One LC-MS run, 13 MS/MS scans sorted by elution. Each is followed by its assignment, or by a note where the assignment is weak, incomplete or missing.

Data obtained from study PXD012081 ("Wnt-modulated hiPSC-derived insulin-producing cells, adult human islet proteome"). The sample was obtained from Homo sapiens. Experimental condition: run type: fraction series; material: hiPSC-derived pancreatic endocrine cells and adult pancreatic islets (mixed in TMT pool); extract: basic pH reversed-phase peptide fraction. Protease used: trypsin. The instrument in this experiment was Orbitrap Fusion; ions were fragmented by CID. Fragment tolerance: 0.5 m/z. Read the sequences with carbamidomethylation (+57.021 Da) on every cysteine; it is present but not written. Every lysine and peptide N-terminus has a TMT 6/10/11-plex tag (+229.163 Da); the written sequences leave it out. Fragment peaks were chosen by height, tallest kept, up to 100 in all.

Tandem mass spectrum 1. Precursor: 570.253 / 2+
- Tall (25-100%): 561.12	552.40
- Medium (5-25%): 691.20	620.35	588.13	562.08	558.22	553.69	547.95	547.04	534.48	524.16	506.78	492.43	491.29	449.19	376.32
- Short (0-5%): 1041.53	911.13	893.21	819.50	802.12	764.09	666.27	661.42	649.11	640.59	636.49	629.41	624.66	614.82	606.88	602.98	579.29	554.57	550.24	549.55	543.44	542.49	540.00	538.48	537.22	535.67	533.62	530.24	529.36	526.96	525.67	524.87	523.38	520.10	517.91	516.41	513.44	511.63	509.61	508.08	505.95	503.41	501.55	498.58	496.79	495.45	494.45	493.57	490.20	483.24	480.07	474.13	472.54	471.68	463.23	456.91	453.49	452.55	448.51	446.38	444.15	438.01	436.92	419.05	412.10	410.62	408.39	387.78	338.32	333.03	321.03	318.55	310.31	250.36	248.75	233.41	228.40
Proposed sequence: unidentified

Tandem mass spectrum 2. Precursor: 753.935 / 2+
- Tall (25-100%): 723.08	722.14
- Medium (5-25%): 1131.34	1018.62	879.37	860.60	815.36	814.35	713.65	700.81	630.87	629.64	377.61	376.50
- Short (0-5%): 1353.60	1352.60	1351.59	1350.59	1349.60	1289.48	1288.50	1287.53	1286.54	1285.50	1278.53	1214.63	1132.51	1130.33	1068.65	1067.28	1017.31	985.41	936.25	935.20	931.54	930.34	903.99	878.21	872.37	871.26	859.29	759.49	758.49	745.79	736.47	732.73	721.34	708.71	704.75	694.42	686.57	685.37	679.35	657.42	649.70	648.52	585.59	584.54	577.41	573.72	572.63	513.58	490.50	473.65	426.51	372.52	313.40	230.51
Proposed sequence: M(ox)ISATEGPVK (90%)
Labelled peaks:
572.63,y3
629.64,y4
758.49,y5
860.60,b6-18

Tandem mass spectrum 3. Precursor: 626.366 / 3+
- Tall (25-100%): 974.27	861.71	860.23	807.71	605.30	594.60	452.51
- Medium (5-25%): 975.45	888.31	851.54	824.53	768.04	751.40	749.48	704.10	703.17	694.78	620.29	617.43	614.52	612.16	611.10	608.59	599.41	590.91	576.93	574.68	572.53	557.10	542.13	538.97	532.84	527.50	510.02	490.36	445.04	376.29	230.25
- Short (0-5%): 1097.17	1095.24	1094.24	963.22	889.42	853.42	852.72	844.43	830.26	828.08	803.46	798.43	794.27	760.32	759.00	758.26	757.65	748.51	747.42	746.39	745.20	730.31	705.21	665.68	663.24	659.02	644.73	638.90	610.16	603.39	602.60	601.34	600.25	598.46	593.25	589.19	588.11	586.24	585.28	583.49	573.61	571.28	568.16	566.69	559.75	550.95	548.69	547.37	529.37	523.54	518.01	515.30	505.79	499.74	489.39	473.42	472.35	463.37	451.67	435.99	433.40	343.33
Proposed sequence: LEEEEDGKLK (99%)
Labelled peaks:
343.33,b1
376.29,y1
452.51,y4^2+
489.39,y2
510.02,y5^2+
574.68,y6^2+
601.34,b3
730.31,b4
974.27,b6
975.45,b6 isotope

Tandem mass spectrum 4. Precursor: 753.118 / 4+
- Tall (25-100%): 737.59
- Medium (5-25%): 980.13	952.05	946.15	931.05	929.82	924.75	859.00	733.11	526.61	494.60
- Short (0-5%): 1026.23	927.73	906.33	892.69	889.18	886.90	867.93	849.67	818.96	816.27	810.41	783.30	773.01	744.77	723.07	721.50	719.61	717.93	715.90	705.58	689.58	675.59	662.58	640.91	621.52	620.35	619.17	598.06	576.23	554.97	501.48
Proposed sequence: DFQYNEEEMKADKEEM(ox)NR (85%)
Labelled peaks:
620.35,b3
621.52,b3 isotope
886.90,b10^2+
980.13,b12^2+

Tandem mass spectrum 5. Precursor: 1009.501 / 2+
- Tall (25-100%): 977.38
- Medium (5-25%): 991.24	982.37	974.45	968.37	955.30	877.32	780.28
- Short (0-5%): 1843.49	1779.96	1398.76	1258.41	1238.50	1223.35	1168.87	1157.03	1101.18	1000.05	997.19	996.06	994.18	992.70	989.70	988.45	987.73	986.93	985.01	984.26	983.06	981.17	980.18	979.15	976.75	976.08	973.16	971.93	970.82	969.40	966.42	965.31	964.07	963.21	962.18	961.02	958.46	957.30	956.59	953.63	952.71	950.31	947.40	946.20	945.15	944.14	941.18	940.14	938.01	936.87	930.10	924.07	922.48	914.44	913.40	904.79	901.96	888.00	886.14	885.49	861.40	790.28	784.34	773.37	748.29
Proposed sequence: TTGMGAIYGM(ox)AQTTVDR (90%)
Labelled peaks:
748.29,b6
861.40,b7
977.38,y9-17
994.18,y9

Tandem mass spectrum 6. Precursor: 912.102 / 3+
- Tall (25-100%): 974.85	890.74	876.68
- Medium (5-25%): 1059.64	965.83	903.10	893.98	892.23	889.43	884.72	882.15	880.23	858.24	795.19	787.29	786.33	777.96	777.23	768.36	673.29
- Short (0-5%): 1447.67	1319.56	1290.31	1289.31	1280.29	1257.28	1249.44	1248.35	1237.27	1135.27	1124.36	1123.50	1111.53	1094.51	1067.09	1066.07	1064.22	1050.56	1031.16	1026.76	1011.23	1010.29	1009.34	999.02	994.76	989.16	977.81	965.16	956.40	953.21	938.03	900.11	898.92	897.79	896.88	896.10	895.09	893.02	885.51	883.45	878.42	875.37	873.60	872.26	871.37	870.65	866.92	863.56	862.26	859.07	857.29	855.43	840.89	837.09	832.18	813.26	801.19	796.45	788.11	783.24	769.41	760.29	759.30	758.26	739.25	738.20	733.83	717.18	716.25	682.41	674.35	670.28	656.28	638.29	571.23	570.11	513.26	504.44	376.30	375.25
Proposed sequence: not identified

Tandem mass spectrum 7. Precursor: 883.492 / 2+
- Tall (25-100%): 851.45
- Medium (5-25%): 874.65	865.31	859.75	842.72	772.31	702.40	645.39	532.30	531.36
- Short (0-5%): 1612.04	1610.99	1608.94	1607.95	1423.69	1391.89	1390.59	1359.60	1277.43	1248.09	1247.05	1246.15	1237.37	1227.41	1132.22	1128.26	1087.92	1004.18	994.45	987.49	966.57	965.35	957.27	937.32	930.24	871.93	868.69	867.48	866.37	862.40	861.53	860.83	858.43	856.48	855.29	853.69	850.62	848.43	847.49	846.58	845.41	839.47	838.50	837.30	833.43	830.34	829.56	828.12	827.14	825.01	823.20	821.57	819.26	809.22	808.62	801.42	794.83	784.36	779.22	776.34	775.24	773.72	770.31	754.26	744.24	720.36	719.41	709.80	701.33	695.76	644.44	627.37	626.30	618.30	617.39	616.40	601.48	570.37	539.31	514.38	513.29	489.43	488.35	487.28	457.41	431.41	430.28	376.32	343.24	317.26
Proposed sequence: INLSDM(ox)QTEIK (90%)
Labelled peaks:
376.32,y1
701.33,y4-18
702.40,y4-17
719.41,y4
772.31,b5
829.56,y5-18
847.49,y5
848.43,y5 isotope
874.65,precursor-18^2+
994.45,y6
1390.59,b10

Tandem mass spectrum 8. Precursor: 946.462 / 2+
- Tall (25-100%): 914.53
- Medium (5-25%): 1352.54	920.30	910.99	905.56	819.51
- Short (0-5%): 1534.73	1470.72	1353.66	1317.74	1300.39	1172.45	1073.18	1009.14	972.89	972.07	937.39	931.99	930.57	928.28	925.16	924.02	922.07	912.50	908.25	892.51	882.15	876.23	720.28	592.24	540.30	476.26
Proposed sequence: QSFGAVTPGYDFM(ox)AR (90%)
Labelled peaks:
540.30,y4
592.24,b3
720.28,b5
819.51,b6
892.51,a7
920.30,b7
937.39,precursor-18^2+
1073.18,y9
1352.54,b11
1353.66,b11 isotope

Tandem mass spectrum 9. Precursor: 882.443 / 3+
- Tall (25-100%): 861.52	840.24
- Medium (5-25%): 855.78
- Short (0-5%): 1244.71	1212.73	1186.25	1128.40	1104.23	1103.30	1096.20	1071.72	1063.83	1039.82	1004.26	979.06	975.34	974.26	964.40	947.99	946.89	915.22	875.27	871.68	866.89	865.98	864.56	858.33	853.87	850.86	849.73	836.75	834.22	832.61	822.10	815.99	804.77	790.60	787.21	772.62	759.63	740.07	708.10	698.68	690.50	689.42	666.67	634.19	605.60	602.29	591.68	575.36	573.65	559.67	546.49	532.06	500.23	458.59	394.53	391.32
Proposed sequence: KAEQM(ox)FGEM(ox)EVWNAISER (90%)
Labelled peaks:
875.27,y7
974.26,y8
1071.72,b14^2+

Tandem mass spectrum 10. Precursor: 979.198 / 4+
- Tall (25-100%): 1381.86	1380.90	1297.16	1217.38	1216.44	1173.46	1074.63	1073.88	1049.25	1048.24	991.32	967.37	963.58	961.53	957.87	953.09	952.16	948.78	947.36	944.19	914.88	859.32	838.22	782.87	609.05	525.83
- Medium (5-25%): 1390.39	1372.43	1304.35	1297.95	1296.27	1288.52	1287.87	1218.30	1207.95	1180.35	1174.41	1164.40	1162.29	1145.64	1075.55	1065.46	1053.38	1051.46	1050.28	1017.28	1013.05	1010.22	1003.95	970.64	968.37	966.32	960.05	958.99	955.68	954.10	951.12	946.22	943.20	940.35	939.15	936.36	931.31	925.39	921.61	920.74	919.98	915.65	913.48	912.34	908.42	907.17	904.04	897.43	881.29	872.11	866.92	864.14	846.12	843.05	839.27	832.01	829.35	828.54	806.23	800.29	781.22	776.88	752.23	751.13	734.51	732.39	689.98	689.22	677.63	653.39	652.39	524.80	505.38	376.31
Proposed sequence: no reliable match

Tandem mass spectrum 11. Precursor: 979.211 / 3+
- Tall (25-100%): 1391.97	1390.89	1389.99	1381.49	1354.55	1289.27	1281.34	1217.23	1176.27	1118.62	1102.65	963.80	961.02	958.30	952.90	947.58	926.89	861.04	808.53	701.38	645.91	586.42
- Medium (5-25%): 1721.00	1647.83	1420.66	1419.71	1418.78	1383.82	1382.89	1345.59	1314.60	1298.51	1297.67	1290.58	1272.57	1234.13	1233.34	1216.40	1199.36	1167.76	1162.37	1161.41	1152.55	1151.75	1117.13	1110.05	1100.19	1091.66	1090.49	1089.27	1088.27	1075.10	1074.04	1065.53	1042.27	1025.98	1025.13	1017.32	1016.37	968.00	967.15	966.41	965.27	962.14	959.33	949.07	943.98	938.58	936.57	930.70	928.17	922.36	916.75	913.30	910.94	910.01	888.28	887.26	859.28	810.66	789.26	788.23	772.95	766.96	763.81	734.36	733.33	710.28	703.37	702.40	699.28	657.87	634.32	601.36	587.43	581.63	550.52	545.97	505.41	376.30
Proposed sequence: LQDDSVETVTSIEQAKVEEK (98%)
Labelled peaks:
376.30,y1
505.41,y2
545.97,y5^2+
581.63,y6^2+
586.42,b3
587.43,b3 isotope
634.32,y3
701.38,b4
702.40,b4 isotope
733.33,y4
788.23,b5
910.01,y12^2+
961.02,y13^2+
1016.37,b7 or y14-18^2+
1025.13,y14^2+
1090.49,y5
1118.62,y16^2+
1151.75,b17^2+
1216.40,b18^2+
1233.34,y18^2+
1297.67,y19^2+
1418.78,y8

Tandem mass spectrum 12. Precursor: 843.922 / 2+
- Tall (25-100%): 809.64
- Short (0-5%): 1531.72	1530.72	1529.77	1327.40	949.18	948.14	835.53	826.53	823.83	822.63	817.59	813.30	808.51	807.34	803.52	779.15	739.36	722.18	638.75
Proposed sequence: no reliable match

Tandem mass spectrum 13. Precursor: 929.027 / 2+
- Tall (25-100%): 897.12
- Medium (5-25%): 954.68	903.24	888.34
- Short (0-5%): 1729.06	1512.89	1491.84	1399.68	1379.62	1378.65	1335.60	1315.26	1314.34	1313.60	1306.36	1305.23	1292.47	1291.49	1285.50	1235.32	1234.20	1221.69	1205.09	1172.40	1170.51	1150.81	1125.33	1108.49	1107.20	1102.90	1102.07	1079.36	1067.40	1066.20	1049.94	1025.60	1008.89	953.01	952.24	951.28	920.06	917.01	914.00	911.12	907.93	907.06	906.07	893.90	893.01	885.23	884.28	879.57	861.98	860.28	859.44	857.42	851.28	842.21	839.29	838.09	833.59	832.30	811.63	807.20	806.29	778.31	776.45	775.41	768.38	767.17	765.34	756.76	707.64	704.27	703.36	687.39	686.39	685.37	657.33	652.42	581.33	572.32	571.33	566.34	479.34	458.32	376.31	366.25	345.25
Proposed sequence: DLNLM(ox)APGLTIQAVR (90%)
Labelled peaks:
572.32,b3
685.37,b4
686.39,b4 isotope
832.30,b5
903.24,b6
920.06,precursor-18^2+
954.68,y9
1025.60,y10